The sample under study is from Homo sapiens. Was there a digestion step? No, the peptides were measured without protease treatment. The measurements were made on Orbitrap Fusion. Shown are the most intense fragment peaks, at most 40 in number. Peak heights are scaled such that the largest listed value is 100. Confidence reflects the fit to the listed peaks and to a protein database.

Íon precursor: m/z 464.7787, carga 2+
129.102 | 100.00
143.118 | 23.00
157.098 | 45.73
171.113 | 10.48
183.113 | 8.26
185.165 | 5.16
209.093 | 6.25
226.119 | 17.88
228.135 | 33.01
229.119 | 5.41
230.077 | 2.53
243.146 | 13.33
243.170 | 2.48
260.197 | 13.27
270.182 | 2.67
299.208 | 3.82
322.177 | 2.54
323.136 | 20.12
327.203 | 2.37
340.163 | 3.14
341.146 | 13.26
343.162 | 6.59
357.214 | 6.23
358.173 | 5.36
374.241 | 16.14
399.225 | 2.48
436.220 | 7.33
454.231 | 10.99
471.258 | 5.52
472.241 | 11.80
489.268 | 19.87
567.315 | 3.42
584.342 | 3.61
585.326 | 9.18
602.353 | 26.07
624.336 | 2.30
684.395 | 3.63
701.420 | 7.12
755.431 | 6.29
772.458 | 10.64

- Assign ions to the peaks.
  129.10 a2
143.12 VA-CO internal
157.10 b2
171.11 VA internal
228.14 b3
229.12 ID internal
230.08 DN internal
243.15 NK internal
243.17 y2-NH3
260.20 y2
270.18 VAV internal
299.21 a4
327.20 b4
343.16 IDN internal
357.21 y3-NH3
358.17 DNK internal
374.24 y3
399.23 AVID internal
471.26 y4-H2O
472.24 y4-NH3
489.27 y4
584.34 y5-H2O
585.33 y5-NH3
602.35 y5
684.40 y6-NH3
701.42 y6
755.43 y7-NH3
772.46 y7

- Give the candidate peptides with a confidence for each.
  GVAVIDNKL
Chance of being right: 0.99

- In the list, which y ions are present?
  y2, y3, y4, y5, y6 and y7.

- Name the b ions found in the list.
  b2, b3 and b4.

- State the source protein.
  Kelch-like protein 4 (KLHL4, Q9C0H6), residues 470 to 478.